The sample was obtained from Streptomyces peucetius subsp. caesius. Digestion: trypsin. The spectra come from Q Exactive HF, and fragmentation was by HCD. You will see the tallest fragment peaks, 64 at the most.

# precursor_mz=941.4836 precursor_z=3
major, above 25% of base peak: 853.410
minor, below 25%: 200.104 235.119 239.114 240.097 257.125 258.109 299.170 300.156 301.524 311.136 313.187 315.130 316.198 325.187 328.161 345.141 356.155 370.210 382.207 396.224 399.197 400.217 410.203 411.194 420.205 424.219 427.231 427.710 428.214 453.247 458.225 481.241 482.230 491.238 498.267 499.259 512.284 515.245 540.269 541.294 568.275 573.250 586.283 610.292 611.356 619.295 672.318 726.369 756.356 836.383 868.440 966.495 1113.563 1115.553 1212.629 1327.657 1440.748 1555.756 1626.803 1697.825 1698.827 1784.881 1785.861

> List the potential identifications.
VAQQALDAAGISAADLDVFIPHQANMR - firm, 99%

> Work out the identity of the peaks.
y3 (420.205), y4 (491.238), y5 (619.295), y6 (756.356), y7 (853.410), y8 (966.495), y9 (1113.563), y10 (1212.629), y11 (1327.657), y12 (1440.748), y13 (1555.756), y14 (1626.803), y15 (1697.825), y16 (1784.881), b3 (299.170), b4 (427.231), b5 (498.267), b6 (611.356), b7 (726.369), b9 (868.440), y7-NH3 (836.383), b4-NH3 (410.203), b5-NH3 (481.241), int(AQ) (200.104), int(PH) (235.119), int(QQ) (257.125), int(DAA) (258.109), int(ALD) (300.156), int(QAL) (313.187), int(DAAG) (315.130), int(AQQ) (328.161), int(SAAD) (345.141), int(AQQA) (399.197), int(QALD) (428.214), y15 13C (1698.827)

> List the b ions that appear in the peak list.
b3, b4, b5, b6, b7 and b9.